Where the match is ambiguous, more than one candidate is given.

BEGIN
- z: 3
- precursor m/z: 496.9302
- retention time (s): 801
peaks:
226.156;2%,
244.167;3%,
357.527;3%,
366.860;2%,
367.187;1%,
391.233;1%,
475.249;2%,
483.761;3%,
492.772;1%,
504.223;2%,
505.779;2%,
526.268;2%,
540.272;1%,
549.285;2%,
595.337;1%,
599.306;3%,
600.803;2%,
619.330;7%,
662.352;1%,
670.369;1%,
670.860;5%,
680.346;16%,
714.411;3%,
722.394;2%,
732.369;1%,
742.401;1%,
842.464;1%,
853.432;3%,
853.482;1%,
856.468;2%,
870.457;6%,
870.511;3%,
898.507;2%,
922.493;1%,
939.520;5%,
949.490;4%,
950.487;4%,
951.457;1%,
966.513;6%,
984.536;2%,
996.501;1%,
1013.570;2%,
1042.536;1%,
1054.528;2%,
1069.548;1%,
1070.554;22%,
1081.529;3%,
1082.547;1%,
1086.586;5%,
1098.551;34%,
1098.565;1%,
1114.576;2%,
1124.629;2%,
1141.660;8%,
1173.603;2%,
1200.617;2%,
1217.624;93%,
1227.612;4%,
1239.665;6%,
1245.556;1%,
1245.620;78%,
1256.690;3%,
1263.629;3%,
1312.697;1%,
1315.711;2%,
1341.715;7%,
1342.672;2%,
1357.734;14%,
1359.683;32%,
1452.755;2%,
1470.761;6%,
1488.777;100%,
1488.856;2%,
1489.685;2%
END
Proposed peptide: MTDRPLRPMFPK (very high, 99%)
Formula: C66H109N19O16S2; Calculated mass: 1487.7741 Da; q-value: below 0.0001; Organism: Akkermansia muciniphila
Ions assigned:
precursor: 1488.777
a(10): 1217.624
b(10): 1245.620
b(9): 1098.551
a(9): 1070.554
y(11): 1357.734
y(9): 1141.660
y(5): 619.330
y(10)-NH3: 1239.665
b(7): 870.457
y(11)-NH3^2+: 670.860
b(8)-NH3: 950.487
b(10)-H2O: 1227.612
y(2): 244.167
b(7)-NH3: 853.432
y(10): 1256.690
b(9)-NH3: 1081.529
b(4): 504.223
b(11): 1342.672
b(8)-H2O^2+: 475.249
y(2)-H2O: 226.156
y(9)-NH3: 1124.629
a(7): 842.464
y(11)-H2O^2+: 670.369
PLRPMF internal: 742.401
PLRPM internal: 595.337
y(3): 391.233

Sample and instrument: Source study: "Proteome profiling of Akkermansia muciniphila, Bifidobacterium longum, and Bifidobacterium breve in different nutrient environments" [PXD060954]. Taxon: Akkermansia muciniphila ATCC BAA-835. The protease here was trypsin. Spectra were acquired on timsTOF Pro.